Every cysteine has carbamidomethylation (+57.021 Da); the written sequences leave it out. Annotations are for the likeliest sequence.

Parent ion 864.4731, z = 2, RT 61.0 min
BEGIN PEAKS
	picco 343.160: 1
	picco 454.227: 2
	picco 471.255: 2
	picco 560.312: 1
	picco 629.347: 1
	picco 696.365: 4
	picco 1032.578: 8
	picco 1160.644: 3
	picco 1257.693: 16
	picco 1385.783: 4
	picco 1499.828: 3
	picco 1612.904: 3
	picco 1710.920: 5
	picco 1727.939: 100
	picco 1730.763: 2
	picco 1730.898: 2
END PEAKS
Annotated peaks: 343.160: b3 | 454.227: b4-NH3 | 471.255: b4 | 560.312: y5 | 629.347: y12^2 | 696.365: b7 | 1032.578: y9 | 1160.644: y11 | 1257.693: y12 | 1385.783: y13 | 1499.828: y14 | 1612.904: y15 | 1727.939: prec
Ranking: {"DLNKPGAPYVLSLANR": 0.90}
Mods: none
Formula: C77H126N22O23
Calculated monoisotopic mass: 1726.9366 Da
Precursor mass error: -2.9 ppm
Bond coverage: 7 of 15
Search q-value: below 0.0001
Protein match: Leukocyte elastase inhibitor (LOC113059422, A0A6P6LGF5)
Protein positions: 111-126
Order taken from the database: G6-A7, P8-L11, S12-R16

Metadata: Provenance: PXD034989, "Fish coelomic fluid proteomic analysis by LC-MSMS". Proteolysis was carried out with trypsin. The spectra were recorded on timsTOF Pro.